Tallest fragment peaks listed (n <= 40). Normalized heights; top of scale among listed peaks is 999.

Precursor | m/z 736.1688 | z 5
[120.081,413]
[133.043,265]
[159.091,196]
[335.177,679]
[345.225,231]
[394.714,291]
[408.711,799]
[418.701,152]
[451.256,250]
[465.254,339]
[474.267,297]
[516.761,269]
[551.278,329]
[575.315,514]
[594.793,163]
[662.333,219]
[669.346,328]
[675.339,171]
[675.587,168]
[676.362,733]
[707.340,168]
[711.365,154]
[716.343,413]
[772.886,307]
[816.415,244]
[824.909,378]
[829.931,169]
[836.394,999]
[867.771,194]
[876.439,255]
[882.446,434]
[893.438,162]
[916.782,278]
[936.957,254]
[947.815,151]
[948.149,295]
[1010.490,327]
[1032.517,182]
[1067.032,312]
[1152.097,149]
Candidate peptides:
  IRFHDFLGDSWGILFSHPRDFTPVC[Carbamidomethyl]TTELGR - 0.99
Modifications: carbamidomethylation on C25 | Calculated mass: 3675.8045 Da | Matched intensity: 84% | Backbone bonds with an ion: 17 of 30 | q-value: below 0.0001 | Protein match: Peroxiredoxin-6 (Prdx6, O08709) | Residues the ladder does not order: I1-D5, G8-D9, W11-G12, P18-T22, P23-V24, L29-R31
Peak labels:
[120.081,413] Imm-F
[133.043,265] Imm-C(cam)
[159.091,196] Imm-W
[335.177,679] b5++
[345.225,231] y3
[394.714,291] unassigned
[408.711,799] b6++
[418.701,152] y7++
[451.256,250] unassigned
[465.254,339] b7++
[474.267,297] y4
[516.761,269] y9++
[551.278,329] b9++
[575.315,514] y5
[594.793,163] b10++
[662.333,219] unassigned
[669.346,328] b5
[675.339,171] unassigned
[675.587,168] unassigned
[676.362,733] y6
[707.340,168] b12-H2O++
[711.365,154] unassigned
[716.343,413] b12++
[772.886,307] b13++
[816.415,244] b6
[824.909,378] y14++
[829.931,169] unassigned
[836.394,999] y7
[867.771,194] unassigned
[876.439,255] unassigned
[882.446,434] b22+++
[893.438,162] y15++
[916.782,278] y24+++
[936.957,254] y16++
[947.815,151] b24+++
[948.149,295] b24+++ M+1
[1010.490,327] y17++
[1032.517,182] y9
[1067.032,312] y18++
[1152.097,149] unassigned

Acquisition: Biological source: Mus musculus. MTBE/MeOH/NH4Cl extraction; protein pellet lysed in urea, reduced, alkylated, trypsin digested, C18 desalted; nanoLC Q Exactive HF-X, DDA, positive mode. Conditions of this sample: genotype: wild type; health: healthy. The protein sample was treated with trypsin for digestion. Acquired on Q Exactive HF-X with HCD.